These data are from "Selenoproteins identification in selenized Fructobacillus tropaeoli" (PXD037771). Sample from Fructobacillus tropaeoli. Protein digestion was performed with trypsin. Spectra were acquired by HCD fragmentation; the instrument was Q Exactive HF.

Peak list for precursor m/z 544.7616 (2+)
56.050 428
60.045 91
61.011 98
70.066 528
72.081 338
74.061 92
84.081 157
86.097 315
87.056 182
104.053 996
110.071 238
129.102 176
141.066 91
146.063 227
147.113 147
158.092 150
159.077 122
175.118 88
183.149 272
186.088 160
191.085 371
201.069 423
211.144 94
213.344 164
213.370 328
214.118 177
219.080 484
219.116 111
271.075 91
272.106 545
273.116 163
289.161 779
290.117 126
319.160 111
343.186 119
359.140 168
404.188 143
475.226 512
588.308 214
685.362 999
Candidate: MSANPIAN(deam)GGR
Est. probability: 99%
Modified residues: deamidation on N8 | Formula: C43H73N15O16S | Calculated mass: 1087.5080 Da | Precursor mass error: +0.6 ppm | Bond coverage: 8 of 10 | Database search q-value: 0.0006 | From protein: Phosphoketolase (FTRO_0080320, A0A3F3H105) | Location: 366-376 | Organism: Fructobacillus tropaeoli
Matched peaks:
56.050 428 unknown
60.045 91 immonium S
61.011 98 unknown
70.066 528 immonium P
72.081 338 unknown
74.061 92 unknown
84.081 157 unknown
86.097 315 immonium L/I
87.056 182 immonium N
104.053 996 immonium M
110.071 238 unknown
129.102 176 unknown
141.066 91 int(SA-H2O)
146.063 227 unknown
147.113 147 unknown
158.092 150 y1-NH3
159.077 122 int(SA)
175.118 88 y1
183.149 272 int(PI-CO)
186.088 160 int(AN)
191.085 371 a2
201.069 423 b2-H2O
211.144 94 int(PI)
213.344 164 unknown
213.370 328 unknown
214.118 177 unknown
219.080 484 b2
219.116 111 unknown
271.075 91 unknown
272.106 545 b3-H2O
273.116 163 unknown
289.161 779 y3
290.117 126 b3
319.160 111 unknown
343.186 119 y7 2+
359.140 168 unknown
404.188 143 y4
475.226 512 y5
588.308 214 y6
685.362 999 y7